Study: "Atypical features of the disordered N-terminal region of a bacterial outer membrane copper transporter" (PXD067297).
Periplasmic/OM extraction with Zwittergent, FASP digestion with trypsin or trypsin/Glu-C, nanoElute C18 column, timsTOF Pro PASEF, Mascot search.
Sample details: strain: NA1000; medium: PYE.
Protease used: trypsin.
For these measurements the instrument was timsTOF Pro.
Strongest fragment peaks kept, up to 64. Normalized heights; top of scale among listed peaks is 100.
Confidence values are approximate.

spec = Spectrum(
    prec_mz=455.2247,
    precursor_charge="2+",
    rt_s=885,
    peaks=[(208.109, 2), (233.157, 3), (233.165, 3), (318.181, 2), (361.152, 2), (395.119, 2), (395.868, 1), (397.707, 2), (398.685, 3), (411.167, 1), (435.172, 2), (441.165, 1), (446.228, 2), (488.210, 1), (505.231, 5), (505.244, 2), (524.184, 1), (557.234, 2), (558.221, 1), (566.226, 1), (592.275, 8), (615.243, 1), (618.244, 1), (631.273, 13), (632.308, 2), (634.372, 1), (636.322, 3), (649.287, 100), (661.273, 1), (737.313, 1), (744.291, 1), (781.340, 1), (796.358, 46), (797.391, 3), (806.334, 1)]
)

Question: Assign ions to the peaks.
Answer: y4+ (505.231) | y5+ +S (592.275) | y6+ +G (649.287) | y7+ +F (796.358) | y7++ (398.685) | b3+ +LFG (318.181) | y4-NH3+ (488.210) | y6-H2O+ (631.273) | a2+ (233.165) | precursor-H2O++ (446.228)

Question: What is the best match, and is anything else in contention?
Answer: LFGSSNER
Match confidence: 99%

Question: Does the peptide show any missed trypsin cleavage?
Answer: No missed sites.

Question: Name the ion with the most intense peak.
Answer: Ion: y6+. m/z: 649.287. Corresponds to the last 6 residues (GSSNER), charge 1+.

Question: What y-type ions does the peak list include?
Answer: y4, y5, y6 and y7.